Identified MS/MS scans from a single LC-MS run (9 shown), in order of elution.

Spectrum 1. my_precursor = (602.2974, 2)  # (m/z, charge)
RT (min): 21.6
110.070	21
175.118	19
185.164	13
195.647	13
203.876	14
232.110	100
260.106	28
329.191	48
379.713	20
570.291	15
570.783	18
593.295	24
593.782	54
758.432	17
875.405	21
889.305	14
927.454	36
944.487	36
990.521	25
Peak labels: 175.118 = y1 +R, 329.191 = y3 +PG, 758.432 = y7, 379.713 = y7++, 944.487 = y9 +GE, 260.106 = b2 +C[+57.0215]V, 875.405 = b8, 927.454 = y9-NH3, 232.110 = a2, 593.295 = p-H2O++, 593.782 = p-NH3++
Candidate: C[+57.0215]VGETATRPGR
Estimated confidence: very likely, 90%
Could also be: none
Protein: Prolyl 3-hydroxylase 3 (P3H3, Q8IVL6)
Protein's organism: Homo sapiens

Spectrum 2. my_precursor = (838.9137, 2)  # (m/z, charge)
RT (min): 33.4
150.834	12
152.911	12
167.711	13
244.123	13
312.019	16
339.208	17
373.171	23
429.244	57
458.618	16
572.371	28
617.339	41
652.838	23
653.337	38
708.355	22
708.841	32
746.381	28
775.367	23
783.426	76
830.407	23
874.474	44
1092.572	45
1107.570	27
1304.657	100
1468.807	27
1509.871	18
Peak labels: 617.339 = y6, 746.381 = y7 +E, 874.474 = y8 +K, 1092.572 = y10 +AF, 1304.657 = y12 +PD, 652.838 = y12++, 373.171 = b3 +KDE, 708.355 = y13-H2O++, 708.841 = y13-NH3++, 830.407 = p-NH3++
Candidate: KDEPDAFKELGTGNR
Estimated confidence: very likely, 90%
Could also be: none
Protein: Prolyl 4-hydroxylase subunit alpha-1 (P4HA1, P13674)
Protein's organism: Homo sapiens

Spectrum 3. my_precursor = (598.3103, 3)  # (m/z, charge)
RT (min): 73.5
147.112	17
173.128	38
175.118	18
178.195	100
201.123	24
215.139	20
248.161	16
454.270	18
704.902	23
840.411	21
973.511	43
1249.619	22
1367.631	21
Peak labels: 147.112 = y1 +K, 248.161 = y2 +T, 973.511 = y8, 1249.619 = y10 +EF, 840.411 = y14++, 201.123 = b2 +IS, 173.128 = a2
Candidate: ISTEIEFPEKLEETK
Estimated confidence: very likely, 90%
Could also be: none
Protein: Ventricular zone-expressed PH domain-containing protein homolog 1 (VEPH1, Q14D04)
Protein's organism: Homo sapiens

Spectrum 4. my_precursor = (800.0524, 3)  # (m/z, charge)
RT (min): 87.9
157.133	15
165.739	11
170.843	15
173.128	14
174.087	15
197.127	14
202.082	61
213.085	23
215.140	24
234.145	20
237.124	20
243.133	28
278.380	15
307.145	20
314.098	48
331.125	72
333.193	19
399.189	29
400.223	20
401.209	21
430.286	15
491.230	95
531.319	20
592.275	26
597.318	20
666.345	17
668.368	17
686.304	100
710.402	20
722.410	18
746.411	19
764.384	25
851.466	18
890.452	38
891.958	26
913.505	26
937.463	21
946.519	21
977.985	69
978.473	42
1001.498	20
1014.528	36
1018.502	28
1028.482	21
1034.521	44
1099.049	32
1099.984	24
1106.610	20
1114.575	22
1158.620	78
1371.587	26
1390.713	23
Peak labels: 307.145 = y2 +C[+57.0215]K, 491.230 = y4 +PS, 592.275 = y5 +T, 890.452 = y8 +GLQ, 1018.502 = y9 +Q, 764.384 = y13++, 891.958 = y16++ +VGV, 977.985 = y18++ +GD, 1034.521 = y19++ +L, 1099.049 = y20++ +E, 202.082 = b2 +SN, 331.125 = b3 +E, 1114.575 = y10-NH3, 314.098 = b3-NH3, 174.087 = a2, 215.140 = int EL-CO, 243.133 = int EL
Candidate: SNELGDVGVHC[+57.0215]VLQGLQTPSC[+57.0215]K
Estimated confidence: very likely, 90%
Could also be: none
Protein: Ribonuclease inhibitor (RNH1, P13489)
Protein's organism: Homo sapiens
Apparently also in the isolation window: LASQGNPPLKEWQSLAGSPSSKL (3+), giving 400.223 = b4, 531.319 = y5, 746.411 = y8, 946.519 = y10

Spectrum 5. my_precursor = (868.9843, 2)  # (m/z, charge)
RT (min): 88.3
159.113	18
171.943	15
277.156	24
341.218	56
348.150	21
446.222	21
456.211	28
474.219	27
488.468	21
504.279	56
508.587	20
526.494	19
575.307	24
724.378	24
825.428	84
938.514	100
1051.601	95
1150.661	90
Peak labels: 724.378 = y8, 825.428 = y9 +T, 938.514 = y10 +I, 1051.601 = y11 +L, 1150.661 = y12 +V, 474.219 = b5, 456.211 = b5-H2O, 159.113 = a2, 446.222 = a5
Candidate: SVTGEIVLITGAGHGIGR
Estimated confidence: very likely, 90%
Could also be: none
Protein: Estradiol 17-beta-dehydrogenase 11 (HSD17B11, Q8NBQ5)
Protein's organism: Homo sapiens

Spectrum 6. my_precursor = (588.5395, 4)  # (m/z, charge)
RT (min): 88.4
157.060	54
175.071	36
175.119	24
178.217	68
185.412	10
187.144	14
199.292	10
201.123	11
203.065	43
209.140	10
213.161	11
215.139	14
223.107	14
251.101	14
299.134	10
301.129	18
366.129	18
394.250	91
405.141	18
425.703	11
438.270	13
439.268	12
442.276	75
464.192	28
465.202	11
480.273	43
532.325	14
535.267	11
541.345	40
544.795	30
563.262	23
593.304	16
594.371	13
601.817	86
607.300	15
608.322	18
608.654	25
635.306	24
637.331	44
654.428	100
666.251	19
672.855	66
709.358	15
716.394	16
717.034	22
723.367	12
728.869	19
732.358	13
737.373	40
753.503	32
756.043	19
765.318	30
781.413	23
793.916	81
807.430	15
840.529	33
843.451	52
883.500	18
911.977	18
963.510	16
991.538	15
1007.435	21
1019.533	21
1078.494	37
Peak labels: 175.119 = y1 +R, 532.325 = y4 +PFI, 394.250 = y6++ +VR, 480.273 = y8++ +GD, 544.795 = y9++ +E, 601.817 = y10++ +N, 637.331 = y11++ +A, 672.855 = y12++ +A, 737.373 = y13++ +E, 793.916 = y14++ +L, 843.451 = y15++ +V, 911.977 = y16++ +H, 608.322 = y16+++, 717.034 = y18+++ +YY, 203.065 = b2 +SD, 366.129 = b3 +Y, 666.251 = b5 +YH, 765.318 = b6 +V, 1007.435 = b8 +LE, 593.304 = y10-NH3++, 175.071 = a2, 213.161 = int VL, 301.129 = int YH, 464.192 = int YYH, 563.262 = int YYHV, 608.654 = y16+++ iso1
Candidate: SDYYHVLEAANEGDVRPFIR
Estimated confidence: near certain, 99%
Could also be: none
Protein: Protein adenylyltransferase FICD (FICD, Q9BVA6)
Protein's organism: Homo sapiens

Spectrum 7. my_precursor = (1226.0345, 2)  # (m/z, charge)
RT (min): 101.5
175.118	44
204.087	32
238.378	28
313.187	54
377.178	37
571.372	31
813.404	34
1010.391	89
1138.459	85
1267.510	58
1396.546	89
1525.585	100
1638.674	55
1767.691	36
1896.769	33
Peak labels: 175.118 = y1 +R, 377.178 = y3 +SD, 1010.391 = y9, 1138.459 = y10 +Q, 1267.510 = y11 +E, 1396.546 = y12 +E, 1525.585 = y13 +E, 1638.674 = y14 +L, 1767.691 = y15 +E, 1896.769 = y16 +E, 313.187 = b3 +IAQ, 813.404 = b7
Candidate: IAQLEEELEEEQGNMEAMSDR
Estimated confidence: near certain, 99%
Could also be: none
Protein: Myosin-11 (MYH11, P35749)
Protein's organism: Homo sapiens

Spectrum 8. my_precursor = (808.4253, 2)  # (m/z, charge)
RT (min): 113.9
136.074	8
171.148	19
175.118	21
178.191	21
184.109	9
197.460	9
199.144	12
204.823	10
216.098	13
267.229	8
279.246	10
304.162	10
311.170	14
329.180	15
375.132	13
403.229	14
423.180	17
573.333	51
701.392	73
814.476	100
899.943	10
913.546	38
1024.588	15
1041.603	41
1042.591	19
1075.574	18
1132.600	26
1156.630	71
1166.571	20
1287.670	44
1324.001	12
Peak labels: 175.118 = y1 +R, 304.162 = y2 +E, 403.229 = y3 +V, 573.333 = y5 +GL, 701.392 = y6 +Q, 814.476 = y7 +I, 913.546 = y8 +V, 1041.603 = y9 +Q, 1156.630 = y10 +D, 1287.670 = y11 +M, 329.180 = b3 +LSQ, 311.170 = b3-H2O, 216.098 = int SQ, 375.132 = int QMD
Candidate: LSQMDQVIQGLVER
Estimated confidence: near certain, 99%
Could also be: none
Protein: GPI ethanolamine phosphate transferase 3, catalytic subunit (PIGO, Q8TEQ8)
Protein's organism: Homo sapiens

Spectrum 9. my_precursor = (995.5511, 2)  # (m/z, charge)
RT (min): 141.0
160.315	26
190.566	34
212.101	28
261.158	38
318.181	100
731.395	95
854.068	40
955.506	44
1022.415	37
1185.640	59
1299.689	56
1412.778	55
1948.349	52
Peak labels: 731.395 = y7, 1185.640 = y11, 1299.689 = y12 +N, 1412.778 = y13 +L, 261.158 = b2 +LF, 318.181 = b3 +G, 955.506 = y9-NH3
Candidate: LFGLFLNNVQLGPSLTEK
Estimated confidence: very likely, 90%
Could also be: none
Protein: Toll-like receptor 3 (TLR3, O15455)
Protein's organism: Homo sapiens

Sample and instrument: organism=Homo sapiens. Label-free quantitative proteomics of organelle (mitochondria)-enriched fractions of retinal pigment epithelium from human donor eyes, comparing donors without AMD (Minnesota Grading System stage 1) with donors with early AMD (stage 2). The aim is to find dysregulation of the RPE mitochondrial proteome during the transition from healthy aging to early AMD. Sample conditions: material: retinal pigment epithelium, organelle-enriched fraction; clinical group: no AMD (Minnesota Grading System stage 1). The digest was prepared with trypsin. Run on Orbitrap Fusion Lumos.